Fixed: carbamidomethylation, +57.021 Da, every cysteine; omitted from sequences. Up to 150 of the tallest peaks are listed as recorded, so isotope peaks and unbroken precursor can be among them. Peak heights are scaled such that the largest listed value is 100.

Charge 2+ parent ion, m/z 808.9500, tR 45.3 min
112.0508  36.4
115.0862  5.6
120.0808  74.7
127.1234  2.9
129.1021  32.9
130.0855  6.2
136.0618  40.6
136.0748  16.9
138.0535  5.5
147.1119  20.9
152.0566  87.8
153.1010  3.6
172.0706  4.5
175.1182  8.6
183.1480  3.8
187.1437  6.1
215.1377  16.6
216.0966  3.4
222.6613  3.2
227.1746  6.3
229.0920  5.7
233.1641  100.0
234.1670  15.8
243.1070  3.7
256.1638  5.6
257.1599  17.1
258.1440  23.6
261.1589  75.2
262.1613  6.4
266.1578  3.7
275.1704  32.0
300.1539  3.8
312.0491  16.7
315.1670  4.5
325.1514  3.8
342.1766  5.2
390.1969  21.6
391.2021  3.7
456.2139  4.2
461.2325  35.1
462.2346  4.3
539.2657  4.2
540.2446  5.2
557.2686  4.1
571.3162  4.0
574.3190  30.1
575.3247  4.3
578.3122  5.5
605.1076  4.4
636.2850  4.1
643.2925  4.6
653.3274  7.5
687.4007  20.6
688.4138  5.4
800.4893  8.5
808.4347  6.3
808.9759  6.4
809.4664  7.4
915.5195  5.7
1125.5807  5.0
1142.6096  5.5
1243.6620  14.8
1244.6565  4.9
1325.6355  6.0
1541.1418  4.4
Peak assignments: 120.08 -> Imm-F; 129.10 -> y1-H2O; 130.09 -> y1-NH3; 147.11 -> y1; 187.14 -> LT-CO internal; 215.14 -> LT internal; 216.10 -> TN internal; 227.17 -> LL internal; 229.09 -> NN internal; 233.16 -> a2; 234.17 -> a2 isotope; 257.16 -> y2-H2O; 258.14 -> y2-NH3; 261.16 -> b2; 262.16 -> b2 isotope; 275.17 -> y2; 300.15 -> LAD internal; 342.18 -> NNL internal; 390.20 -> y3; 391.20 -> y3 isotope; 461.23 -> y4; 462.23 -> y4 isotope; 571.32 -> b5-H2O; 574.32 -> y5; 575.32 -> y5 isotope; 687.40 -> y6; 800.49 -> y7; 1125.58 -> y10-NH3; 1142.61 -> y10; 1243.66 -> y11; 1244.66 -> y11 isotope
Best match: FLLTNNNLLLADQK, probability 90%
Mods: none | Elemental formula: C73H121N19O22 | Calculated monoisotopic mass: 1615.8934 Da | Matched intensity: 64% | Bonds covered: 10 of 13 | Source protein: Unconventional myosin-Ib (MYO1B, O43795) | Taxon: Homo sapiens | Residues the ladder does not order: F1-L2

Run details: Species of origin: Homo sapiens. Sample details: material: lung tissue; clinical group: lung squamous cell carcinoma tumor; method: label-free LC-MS/MS, Q Exactive, basic reversed-phase fractionation; fraction: bRPLC fraction 05. The fragments were produced by HCD.